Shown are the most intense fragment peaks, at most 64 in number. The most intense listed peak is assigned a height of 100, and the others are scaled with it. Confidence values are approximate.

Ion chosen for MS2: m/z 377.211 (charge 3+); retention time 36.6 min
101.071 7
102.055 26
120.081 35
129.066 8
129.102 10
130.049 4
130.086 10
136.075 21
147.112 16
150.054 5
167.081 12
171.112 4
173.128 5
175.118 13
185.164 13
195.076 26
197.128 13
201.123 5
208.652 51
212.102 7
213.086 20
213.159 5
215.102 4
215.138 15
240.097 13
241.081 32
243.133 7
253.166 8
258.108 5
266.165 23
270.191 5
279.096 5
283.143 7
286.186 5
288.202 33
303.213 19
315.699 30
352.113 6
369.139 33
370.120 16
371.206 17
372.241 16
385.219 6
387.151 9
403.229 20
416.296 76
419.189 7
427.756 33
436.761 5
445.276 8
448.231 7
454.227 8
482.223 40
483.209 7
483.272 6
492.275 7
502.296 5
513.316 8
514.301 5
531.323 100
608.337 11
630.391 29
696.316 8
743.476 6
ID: QEELVDIRK
Confidence in the match: almost certain
Modified residues: none; Share of listed intensity explained: 70%; Bonds covered: 7 of 8; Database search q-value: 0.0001; Species: Marchantia polymorpha; Neutral mass: 1128.611 Da
Peak annotations:
101.071 7 a1+
102.055 26 imm E
120.081 35 n/a
129.066 8 n/a
129.102 10 y1-H2O+
130.049 4 n/a
130.086 10 y1-NH3+
136.075 21 n/a
147.112 16 y1+
150.054 5 n/a
167.081 12 n/a
171.112 4 n/a
173.128 5 n/a
175.118 13 n/a
185.164 13 internal LV-CO
195.076 26 n/a
197.128 13 n/a
201.123 5 n/a
208.652 51 y3++
212.102 7 n/a
213.086 20 n/a
213.159 5 internal LV
215.102 4 internal VD
215.138 15 internal EL-CO
240.097 13 b2-H2O+
241.081 32 b2-NH3+
243.133 7 internal EL
253.166 8 n/a
258.108 5 b2+
266.165 23 y4++
270.191 5 internal IR
279.096 5 n/a
283.143 7 n/a
286.186 5 y2-NH3+
288.202 33 n/a
303.213 19 y2+
315.699 30 y5++
352.113 6 n/a
369.139 33 b3-H2O+
370.120 16 b3-NH3+
371.206 17 parent-H2O+++
372.241 16 y6++
385.219 6 internal DIR
387.151 9 b3+
403.229 20 n/a
416.296 76 y3+
419.189 7 n/a
427.756 33 y7-H2O++
436.761 5 y7++
445.276 8 n/a
448.231 7 n/a
454.227 8 n/a
482.223 40 b4-H2O+
483.209 7 b4-NH3+
483.272 6 n/a
492.275 7 y8-H2O++
502.296 5 n/a
513.316 8 y4-H2O+
514.301 5 y4-NH3+
531.323 100 y4+
608.337 11 n/a
630.391 29 y5+
696.316 8 b6-H2O+
743.476 6 y6+

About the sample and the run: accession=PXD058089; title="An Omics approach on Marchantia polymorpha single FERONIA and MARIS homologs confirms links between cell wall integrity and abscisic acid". This one is from Marchantia polymorpha. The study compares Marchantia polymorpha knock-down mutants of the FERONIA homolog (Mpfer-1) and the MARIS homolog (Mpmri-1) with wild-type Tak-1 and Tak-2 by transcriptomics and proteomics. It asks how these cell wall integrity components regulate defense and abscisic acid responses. Experimental condition: run type: fraction series; material: thallus with rhizoids; pooled conditions: Tak-1, Tak-2, Mpfer-1, Mpmri-1; extract: strong cation exchange fractionation; fraction: SCX fraction 7. The proteins were cleaved with trypsin. Fragmentation was carried out by HCD, with Q Exactive Plus as the instrument.